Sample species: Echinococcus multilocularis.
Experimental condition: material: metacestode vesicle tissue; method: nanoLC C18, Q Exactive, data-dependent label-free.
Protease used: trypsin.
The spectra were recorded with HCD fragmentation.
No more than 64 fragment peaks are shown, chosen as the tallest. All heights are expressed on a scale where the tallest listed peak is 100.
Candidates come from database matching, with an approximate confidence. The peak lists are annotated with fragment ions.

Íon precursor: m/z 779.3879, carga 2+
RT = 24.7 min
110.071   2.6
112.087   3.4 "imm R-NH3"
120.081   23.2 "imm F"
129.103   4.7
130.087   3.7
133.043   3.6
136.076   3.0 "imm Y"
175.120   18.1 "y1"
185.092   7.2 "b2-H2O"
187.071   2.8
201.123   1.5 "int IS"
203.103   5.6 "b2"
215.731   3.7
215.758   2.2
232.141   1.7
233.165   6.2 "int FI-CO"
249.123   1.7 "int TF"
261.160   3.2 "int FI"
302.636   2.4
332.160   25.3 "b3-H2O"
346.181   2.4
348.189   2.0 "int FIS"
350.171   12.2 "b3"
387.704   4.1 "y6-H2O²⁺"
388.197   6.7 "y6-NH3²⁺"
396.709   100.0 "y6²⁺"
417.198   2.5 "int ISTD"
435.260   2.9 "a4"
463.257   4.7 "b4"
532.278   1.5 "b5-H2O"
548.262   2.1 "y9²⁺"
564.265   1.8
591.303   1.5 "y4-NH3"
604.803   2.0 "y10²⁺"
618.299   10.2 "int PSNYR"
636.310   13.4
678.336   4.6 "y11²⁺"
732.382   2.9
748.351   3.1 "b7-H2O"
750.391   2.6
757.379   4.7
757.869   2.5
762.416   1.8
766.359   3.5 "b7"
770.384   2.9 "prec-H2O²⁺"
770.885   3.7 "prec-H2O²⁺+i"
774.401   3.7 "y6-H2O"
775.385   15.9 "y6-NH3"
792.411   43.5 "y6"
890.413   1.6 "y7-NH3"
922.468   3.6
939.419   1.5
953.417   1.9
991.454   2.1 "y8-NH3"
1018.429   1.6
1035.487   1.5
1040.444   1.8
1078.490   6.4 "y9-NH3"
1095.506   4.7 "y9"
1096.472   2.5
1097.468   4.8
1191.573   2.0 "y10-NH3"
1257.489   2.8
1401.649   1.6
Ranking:
  TTFISTDPSNYRR 90%
Theoretical neutral mass: 1556.7583 Da; Share of listed intensity explained: 81%; Bonds covered: 5 of 12